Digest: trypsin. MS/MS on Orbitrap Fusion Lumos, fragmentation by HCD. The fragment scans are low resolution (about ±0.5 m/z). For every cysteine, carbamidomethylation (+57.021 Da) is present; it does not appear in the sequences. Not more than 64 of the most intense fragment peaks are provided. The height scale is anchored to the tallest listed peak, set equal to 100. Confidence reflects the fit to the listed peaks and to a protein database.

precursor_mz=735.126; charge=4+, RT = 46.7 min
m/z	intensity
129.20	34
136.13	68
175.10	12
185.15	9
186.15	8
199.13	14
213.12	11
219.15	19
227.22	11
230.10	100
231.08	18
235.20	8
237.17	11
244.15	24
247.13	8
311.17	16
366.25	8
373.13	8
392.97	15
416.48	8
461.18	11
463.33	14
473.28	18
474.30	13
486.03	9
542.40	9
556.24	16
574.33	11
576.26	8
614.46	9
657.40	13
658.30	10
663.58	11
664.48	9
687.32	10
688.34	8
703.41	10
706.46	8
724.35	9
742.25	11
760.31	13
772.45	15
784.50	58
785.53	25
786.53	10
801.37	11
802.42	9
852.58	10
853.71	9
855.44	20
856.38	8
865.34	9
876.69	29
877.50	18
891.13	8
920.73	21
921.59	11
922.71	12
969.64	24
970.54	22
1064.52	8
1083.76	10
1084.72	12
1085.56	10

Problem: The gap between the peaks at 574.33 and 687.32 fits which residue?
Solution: The separation is 112.99, consistent with leucine or isoleucine (L/I) at residue mass 113.08.

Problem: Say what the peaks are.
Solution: 136.13 Imm-Y; 175.10 y(1); 311.17 b(2); 392.97 y(7)²⁺; 461.18 y(4); 574.33 y(5); 663.58 y(12)²⁺; 687.32 y(6); 784.50 y(7); 785.53 y(7) iso1; 801.37 y(21)³⁺; 876.69 y(23)³⁺; 920.73 y(16)²⁺; 969.64 y(9); 1084.72 y(10); 1085.56 y(10) iso1

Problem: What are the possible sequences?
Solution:
1) YM(+15.99)PESM(+15.99)DIVHYVDKLDGKPLLTGKR - confident, 99%

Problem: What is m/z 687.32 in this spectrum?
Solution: m/z: 687.32 | Ion: y(6) | Description: the last 6 residues (LLTGKR), charge 1+

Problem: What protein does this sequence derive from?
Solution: Glutaredoxin 2 (grxB, P0AC61), residues 58 to 82.